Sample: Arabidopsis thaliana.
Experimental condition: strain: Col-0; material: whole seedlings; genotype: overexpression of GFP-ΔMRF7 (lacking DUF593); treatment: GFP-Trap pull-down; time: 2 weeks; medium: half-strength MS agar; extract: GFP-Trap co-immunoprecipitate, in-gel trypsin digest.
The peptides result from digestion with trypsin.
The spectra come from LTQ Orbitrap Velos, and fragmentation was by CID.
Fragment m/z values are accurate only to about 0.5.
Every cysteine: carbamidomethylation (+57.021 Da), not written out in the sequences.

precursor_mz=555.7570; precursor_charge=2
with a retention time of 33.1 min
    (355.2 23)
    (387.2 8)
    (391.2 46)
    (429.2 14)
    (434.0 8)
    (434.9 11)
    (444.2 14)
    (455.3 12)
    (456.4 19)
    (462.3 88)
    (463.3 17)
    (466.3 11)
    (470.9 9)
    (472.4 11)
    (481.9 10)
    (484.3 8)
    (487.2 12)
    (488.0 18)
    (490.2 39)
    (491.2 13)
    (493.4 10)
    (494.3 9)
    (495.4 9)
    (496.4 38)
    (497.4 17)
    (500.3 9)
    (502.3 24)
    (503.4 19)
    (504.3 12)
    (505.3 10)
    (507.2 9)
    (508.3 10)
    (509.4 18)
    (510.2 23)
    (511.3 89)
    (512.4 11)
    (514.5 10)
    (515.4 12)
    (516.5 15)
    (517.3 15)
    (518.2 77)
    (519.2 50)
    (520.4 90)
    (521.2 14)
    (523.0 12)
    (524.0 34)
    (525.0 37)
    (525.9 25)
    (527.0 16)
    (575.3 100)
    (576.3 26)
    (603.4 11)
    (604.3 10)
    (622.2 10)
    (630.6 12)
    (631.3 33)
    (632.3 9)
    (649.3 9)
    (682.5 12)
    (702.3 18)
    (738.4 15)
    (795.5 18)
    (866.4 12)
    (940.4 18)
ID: EDAGYLATDR - 0.99
Modified residues: none
Theoretical neutral mass: 1109.4989 Da
Error: +0.5 ppm
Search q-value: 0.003
Observed mass: 1109.499 Da
Assigned peaks:
b4-18: 355.2
y3: 391.2
y4: 462.3
y4 M+1: 463.3
b5-18: 518.2
y5: 575.3
y5 M+1: 576.3
b6-18: 631.3
b6-18 M+1: 632.3
b6: 649.3
b7-18: 702.3
y6: 738.4
y7: 795.5
y8: 866.4